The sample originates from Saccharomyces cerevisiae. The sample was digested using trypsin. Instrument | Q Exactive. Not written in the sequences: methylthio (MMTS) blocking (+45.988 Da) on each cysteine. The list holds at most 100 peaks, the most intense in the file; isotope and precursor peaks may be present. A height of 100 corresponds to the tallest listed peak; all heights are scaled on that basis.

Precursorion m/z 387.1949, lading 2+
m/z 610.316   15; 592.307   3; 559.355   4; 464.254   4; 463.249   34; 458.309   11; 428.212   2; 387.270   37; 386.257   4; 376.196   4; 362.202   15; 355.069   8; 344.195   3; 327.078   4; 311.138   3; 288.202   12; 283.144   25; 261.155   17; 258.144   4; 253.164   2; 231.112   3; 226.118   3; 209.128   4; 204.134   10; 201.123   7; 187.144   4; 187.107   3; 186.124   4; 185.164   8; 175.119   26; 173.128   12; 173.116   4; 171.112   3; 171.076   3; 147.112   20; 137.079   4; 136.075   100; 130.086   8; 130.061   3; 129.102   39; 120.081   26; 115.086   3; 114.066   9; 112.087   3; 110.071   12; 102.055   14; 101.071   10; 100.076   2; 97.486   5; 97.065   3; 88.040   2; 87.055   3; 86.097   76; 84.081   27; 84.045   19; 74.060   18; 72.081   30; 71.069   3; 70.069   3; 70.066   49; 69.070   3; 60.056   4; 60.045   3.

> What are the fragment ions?
ion	m/z
y1 +K	147.11
y2 +G	204.13
y3 +G	261.16
y4 +T	362.20
y5 +T	463.25
y6 +F	610.32
b2 +YF	311.14
y1-H2O	129.10
y1-NH3	130.09
y2-H2O	186.12
y2-NH3	187.11
y4-H2O	344.20
y6-H2O	592.31
a2	283.14
immonium T	74.06
immonium K-NH3	84.08
immonium F	120.08
immonium Y	136.08
immonium Y isotope	137.08
y5 isotope	464.25

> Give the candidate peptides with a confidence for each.
YFTTGGK [99%]

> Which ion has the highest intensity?
m/z 136.075 corresponds to immonium Y, i.e. the immonium ion of tyrosine.

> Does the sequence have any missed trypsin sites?
None.

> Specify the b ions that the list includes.
b2.

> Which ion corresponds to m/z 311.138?
What appears at m/z 311.138 is b2, namely the first 2 residues (YF), charge 1+.